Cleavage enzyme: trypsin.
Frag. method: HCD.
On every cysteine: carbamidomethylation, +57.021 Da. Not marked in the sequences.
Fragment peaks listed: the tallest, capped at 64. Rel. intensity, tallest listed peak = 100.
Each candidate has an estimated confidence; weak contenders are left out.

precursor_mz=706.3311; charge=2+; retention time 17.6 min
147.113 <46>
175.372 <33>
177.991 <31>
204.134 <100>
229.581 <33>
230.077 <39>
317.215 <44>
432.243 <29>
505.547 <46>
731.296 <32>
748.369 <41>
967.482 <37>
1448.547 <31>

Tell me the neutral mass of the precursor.
Applying (m/z − 1.00728) × 2 yields 1410.648 Da.

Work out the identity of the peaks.
147.113 (y1); 204.134 (y2); 317.215 (y3); 432.243 (y4); 967.482 (y9); 230.077 (b2)

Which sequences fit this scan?
NDNTGNNHLDIGK, high, 99%

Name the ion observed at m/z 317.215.
The signal at m/z 317.215 is annotated y3: the last 3 residues (IGK), charge 1+.

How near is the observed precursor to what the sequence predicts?
The error is -0.8 ppm relative to the theoretical m/z of 706.3317.

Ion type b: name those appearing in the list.
b2.

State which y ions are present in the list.
y1, y2, y3, y4 and y9.